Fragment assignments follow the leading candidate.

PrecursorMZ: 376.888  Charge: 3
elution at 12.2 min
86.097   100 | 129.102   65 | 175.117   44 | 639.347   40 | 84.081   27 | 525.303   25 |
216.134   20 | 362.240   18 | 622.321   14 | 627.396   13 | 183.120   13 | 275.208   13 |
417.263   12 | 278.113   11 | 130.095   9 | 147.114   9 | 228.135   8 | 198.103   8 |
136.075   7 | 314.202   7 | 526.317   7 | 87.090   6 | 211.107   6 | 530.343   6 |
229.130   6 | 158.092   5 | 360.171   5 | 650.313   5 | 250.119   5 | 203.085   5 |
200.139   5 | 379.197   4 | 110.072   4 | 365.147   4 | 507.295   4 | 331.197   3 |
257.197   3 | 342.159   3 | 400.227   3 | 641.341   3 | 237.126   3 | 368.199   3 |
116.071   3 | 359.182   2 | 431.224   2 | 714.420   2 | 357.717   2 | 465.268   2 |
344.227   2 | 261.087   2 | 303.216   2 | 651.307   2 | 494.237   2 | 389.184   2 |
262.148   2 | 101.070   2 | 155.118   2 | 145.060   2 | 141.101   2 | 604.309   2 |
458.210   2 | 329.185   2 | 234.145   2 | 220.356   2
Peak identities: 175.117 = y1 | 303.216 = y2 | 417.263 = y3 | 530.343 = y4 | 627.396 = y5 | 314.202 = y5++ | 714.420 = y6 | 357.717 = y6++ | 465.268 = y9++ | 200.139 = b2 | 158.092 = y1-NH3 | 400.227 = y3-NH3 | 84.081 = immonium K-NH3 | 86.097 = immonium L/I
Peptide: AKGSASPINKR [0.98]
PTMs: none | Chemical formula: C47H85N17O15 | Monoisotopic mass: 1127.6411 Da | Bonds covered: 7 of 10 | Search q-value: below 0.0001 | Taxon: Streptococcus pneumoniae

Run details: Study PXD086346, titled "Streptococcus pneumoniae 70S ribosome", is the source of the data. Species of origin: Streptococcus pneumoniae TIGR4. Proteolysis was carried out with trypsin. The measurements were made on Q Exactive HF.